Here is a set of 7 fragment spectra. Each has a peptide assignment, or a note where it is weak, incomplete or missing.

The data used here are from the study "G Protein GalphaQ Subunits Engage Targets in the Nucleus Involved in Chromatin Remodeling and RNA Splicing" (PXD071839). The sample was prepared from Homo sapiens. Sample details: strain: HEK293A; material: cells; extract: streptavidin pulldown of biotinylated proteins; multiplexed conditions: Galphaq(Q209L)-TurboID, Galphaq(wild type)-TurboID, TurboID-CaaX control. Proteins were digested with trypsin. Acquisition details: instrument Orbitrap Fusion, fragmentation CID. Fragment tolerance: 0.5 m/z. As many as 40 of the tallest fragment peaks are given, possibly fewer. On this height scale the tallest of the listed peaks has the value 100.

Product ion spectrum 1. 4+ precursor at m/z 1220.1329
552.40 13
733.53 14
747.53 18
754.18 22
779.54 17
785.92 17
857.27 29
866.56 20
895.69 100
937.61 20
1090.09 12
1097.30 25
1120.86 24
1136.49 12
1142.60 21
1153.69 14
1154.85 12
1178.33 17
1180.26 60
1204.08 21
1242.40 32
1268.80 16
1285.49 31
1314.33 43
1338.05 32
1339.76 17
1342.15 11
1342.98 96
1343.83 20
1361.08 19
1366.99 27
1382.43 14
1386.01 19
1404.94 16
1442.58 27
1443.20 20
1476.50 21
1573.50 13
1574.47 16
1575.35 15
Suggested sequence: [TMTpro]-SLVEPK[TMTpro]EDEK[TMTpro]GDDVDDPENQNSALADTDASGGLTK[TMTpro] isolated at M+1 [0.50]; [TMTpro]-SLVEPK[TMTpro]EDEK[TMTpro]GDDVDDPEN[Deamidated]QNSALADTDASGGLTK[TMTpro] [0.15]; [TMTpro]-SLVEPK[TMTpro]EDEK[TMTpro]GDDVDDPENQN[Deamidated]SALADTDASGGLTK[TMTpro] [0.15]; [TMTpro]-SLVEPK[TMTpro]EDEK[TMTpro]GDDVDDPENQ[Deamidated]NSALADTDASGGLTK[TMTpro] [0.05]; other [0.15]
Source protein: A-kinase anchor protein 12 (AKAP12, Q02952)
Interpreted peaks, assuming the first:
552.40	y2
779.54	y5
866.56	y6
937.61	y7
1153.69	y9
1268.80	y10
1339.76	y11
1097.30	y19^2
733.53	b4
754.18	b8^2
1120.86	b12^2
1178.33	b13^2
1285.49	b15^2
1342.98	b16^2
1142.60	b23^3
1180.26	b24^3
1242.40	b26^3
1314.33	b28^3
1338.05	b29^3
1366.99	b30^3
1386.01	b31^3
1442.58	b33^3
1476.50	b34^3
1382.43	b17-H2O^2 or y31^3
1404.94	b32^3 or y25^2

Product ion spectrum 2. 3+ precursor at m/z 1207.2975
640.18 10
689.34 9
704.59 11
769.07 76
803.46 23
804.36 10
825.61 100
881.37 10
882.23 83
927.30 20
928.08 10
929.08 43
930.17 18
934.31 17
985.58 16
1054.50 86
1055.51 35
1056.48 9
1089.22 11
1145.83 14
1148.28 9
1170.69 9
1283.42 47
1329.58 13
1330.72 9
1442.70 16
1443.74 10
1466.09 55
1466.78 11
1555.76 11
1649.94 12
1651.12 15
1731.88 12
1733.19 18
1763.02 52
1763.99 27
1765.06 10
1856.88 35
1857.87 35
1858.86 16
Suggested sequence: [TMTpro]-LK[TMTpro]GIEEEEILPGFILC[Carbamidomethyl]DPNNLC[Carbamidomethyl]HSGR isolated at M+1 [0.90]
Modifications: a TMTpro tag on the N-terminus, a TMTpro tag on K2, carbamidomethylation on C16 and carbamidomethylation on C22
Formula: C146[13C]14H258N38[15N]4O48S2
Calculated mass: 3617.8831 Da
Matched intensity: 74%
Backbone bonds with an ion: 10 of 25
Source protein: Eukaryotic peptide chain release factor GTP-binding subunit ERF3A (GSPT1, P15170)
Interpreted peaks:
1054.50	y9
1329.58	y11
1442.70	y12
1555.76	y13
1856.88	y16
929.08	y16^2
985.58	y17^2
640.18	b6^2
704.59	b7^2
769.07	b8^2
1649.94	b9
825.61	b9^2
1763.02	b10
882.23	b10^2
1089.22	b14^2
1145.83	b15^2
1283.42	b17^2
1651.12	b23^2
1055.51	y9 isotope
1330.72	y11 isotope
1443.74	y12 isotope
1763.99	b10 isotope
1857.87	y16 isotope

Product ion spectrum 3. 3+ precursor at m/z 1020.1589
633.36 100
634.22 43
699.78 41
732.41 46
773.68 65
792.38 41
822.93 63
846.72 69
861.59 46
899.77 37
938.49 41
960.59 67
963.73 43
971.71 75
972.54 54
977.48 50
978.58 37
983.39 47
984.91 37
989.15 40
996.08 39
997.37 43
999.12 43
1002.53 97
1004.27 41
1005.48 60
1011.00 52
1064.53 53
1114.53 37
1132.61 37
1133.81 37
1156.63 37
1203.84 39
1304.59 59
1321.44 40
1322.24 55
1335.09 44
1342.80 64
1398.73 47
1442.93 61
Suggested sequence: [TMTpro]-YNSQEETLEFVADYSGQDNFLQR isolated at M+1 [0.90]
Modifications: a TMTpro tag on the N-terminus
Formula: C128[13C]7H198N32[15N]2O47
Calculated mass: 3056.4324 Da
Matched intensity: 23%
Backbone bonds with an ion: 7 of 22
Source protein: 1-phosphatidylinositol 4,5-bisphosphate phosphodiesterase epsilon-1 (PLCE1, Q9P212)
Interpreted peaks:
792.38	y6
977.48	y8
1064.53	y9
1342.80	y11
1156.63	b7
1398.73	b9
822.93	b11^2
997.37	b14^2
1133.81	b17^2
978.58	y8 isotope

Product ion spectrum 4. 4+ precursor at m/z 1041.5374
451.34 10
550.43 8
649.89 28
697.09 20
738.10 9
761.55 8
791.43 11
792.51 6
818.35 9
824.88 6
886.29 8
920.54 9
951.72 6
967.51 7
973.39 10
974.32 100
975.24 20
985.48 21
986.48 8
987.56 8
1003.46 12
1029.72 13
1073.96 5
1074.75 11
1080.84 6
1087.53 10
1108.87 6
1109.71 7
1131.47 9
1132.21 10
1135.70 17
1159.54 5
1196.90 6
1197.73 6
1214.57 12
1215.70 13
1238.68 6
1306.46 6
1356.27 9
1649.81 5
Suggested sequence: TEVEETAGSVPAEELVEMDAEPQEAEPAK[TMTpro]ELVK[TMTpro] [0.90]
Modifications: a TMTpro tag on K29 and a TMTpro tag on K33
Formula: C167[13C]14H294N38[15N]4O66S
Calculated mass: 4162.1012 Da
Matched intensity: 48%
Backbone bonds with an ion: 9 of 32
Source protein: A-kinase anchor protein 12 (AKAP12, Q02952)
Interpreted peaks:
451.34	y1
550.43	y2
697.09	y7^2
761.55	y8^2
974.32	y12^2
1087.53	y24^3
1135.70	y26^3
1003.46	b10
951.72	b18^2
1108.87	b21^2
985.48	b10-H2O
886.29	b17^2 or b9-H2O
986.48	b10-H2O isotope

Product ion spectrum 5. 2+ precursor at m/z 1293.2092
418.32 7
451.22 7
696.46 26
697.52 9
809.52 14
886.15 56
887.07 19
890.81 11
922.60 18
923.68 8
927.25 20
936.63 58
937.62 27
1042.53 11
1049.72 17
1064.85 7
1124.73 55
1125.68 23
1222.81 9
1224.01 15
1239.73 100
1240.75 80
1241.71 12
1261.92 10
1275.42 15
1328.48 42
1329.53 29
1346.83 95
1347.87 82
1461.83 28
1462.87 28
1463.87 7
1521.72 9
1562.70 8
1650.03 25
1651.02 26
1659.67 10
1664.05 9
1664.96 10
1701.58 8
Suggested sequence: [TMTpro]-IYDILSDN[Deamidated]GPQQPSTTVK[TMTpro] [0.98]
Modifications: a TMTpro tag on the N-terminus, deamidation on N8 and a TMTpro tag on K18
Formula: C102[13C]14H187N23[15N]4O38
Calculated mass: 2584.3881 Da
Matched intensity: 72%
Backbone bonds with an ion: 9 of 17
Source protein: Erbin (ERBIN, Q96RT1)
Interpreted peaks:
451.22	y1
936.63	y6
1064.85	y7
1346.83	y10
1461.83	y11
1664.05	y13
418.32	b1
696.46	b3
809.52	b4
922.60	b5
1124.73	b7
1239.73	b8
1521.72	b11
1650.03	b12
1222.81	b8-NH3
697.52	b3 isotope
923.68	b5 isotope
937.62	y6 isotope
1125.68	b7 isotope
1240.75	b8 isotope
1347.87	y10 isotope
1462.87	y11 isotope
1651.02	b12 isotope
1664.96	y13 isotope

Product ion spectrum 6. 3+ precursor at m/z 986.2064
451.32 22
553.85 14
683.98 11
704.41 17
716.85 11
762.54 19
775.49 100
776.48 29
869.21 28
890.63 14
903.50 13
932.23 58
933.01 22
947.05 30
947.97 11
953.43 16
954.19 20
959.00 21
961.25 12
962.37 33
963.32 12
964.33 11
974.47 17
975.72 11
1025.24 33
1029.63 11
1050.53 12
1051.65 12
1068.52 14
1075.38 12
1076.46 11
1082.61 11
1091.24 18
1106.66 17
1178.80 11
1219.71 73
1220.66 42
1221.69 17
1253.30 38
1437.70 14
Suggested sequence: [TMTpro]-GITQPSAFIPTAESNSFQPQVK[TMTpro] isolated at M+1 [0.85]; other [0.15]
Modifications: a TMTpro tag on the N-terminus and a TMTpro tag on K22
Formula: C121[13C]14H213N29[15N]4O40
Calculated mass: 2954.5999 Da
Matched intensity: 49%
Backbone bonds with an ion: 7 of 21
Source protein: DNA-binding protein RFX7 (RFX7, Q2KHR2)
Interpreted peaks:
451.32	y1
775.49	y4
903.50	y5
1050.53	y6
869.21	y13^2
704.41	b4
1106.66	b8
553.85	b8^2
1219.71	b9
953.43	b16^2
1091.24	b18^2
1253.30	b21^2
776.48	y4 isotope
1220.66	b9 isotope

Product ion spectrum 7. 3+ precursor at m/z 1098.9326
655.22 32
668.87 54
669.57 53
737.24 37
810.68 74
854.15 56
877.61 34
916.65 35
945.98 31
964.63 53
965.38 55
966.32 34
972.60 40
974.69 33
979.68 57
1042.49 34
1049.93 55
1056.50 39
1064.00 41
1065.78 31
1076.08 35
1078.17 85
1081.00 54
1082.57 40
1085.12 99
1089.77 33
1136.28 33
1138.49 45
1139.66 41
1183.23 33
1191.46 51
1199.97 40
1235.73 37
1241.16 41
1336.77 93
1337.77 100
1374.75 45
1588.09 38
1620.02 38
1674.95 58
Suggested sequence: [TMTpro]-LFTAPTFTGSFLSPWPPAVTDASFK[TMTpro] isolated at M+1 [0.90]
Modifications: a TMTpro tag on the N-terminus and a TMTpro tag on K25
Formula: C146[13C]14H235N29[15N]4O41
Calculated mass: 3292.7669 Da
Matched intensity: 28%
Backbone bonds with an ion: 6 of 24
Source protein: Sphingomyelin phosphodiesterase 4 (SMPD4, Q9NXE4)
Interpreted peaks:
972.60	y6
1336.77	y10
1620.02	y12
810.68	y12^2
854.15	y13^2
1056.50	y17^2
1082.57	b7
1588.09	b12
1674.95	b13
979.68	b15^2